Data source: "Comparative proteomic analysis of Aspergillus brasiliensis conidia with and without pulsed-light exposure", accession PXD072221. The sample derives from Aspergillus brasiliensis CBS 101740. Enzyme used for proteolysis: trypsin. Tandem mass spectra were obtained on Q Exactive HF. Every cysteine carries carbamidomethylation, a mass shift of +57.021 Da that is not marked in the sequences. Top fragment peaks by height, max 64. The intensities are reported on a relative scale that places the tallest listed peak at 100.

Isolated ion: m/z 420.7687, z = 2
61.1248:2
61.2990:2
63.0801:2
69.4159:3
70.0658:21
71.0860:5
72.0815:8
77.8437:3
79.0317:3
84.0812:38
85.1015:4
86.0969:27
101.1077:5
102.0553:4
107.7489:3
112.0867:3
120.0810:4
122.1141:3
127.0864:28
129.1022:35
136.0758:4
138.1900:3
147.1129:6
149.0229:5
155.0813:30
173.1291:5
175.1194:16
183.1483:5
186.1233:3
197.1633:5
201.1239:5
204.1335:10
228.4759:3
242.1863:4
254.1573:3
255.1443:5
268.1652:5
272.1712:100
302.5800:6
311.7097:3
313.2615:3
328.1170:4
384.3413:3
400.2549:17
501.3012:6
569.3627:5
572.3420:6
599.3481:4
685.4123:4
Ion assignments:
ion	m/z
y1 +R	175.1194
y2 +P	272.1712
y5 +VLD	599.3481
b2 +KL	242.1863
b5 +VLD	569.3627
y2-NH3	255.1443
a1	101.1077
a3	313.2615
imm(P)	70.0658
imm(V)	72.0815
imm(K-NH3)	84.0812
imm(L/I)	86.0969
imm(R-NH3)	112.0867
Interpretation: KLVLDPR
Probability correct: 65%
Measured neutral mass: 839.523 Da
Further peaks fit a co-eluting peptide: GPLATPVGK (2+), giving y1 147.1129, b2 155.0813, y2 204.1335, b3 268.1652, y4 400.2549, y5 501.3012, y6 572.3420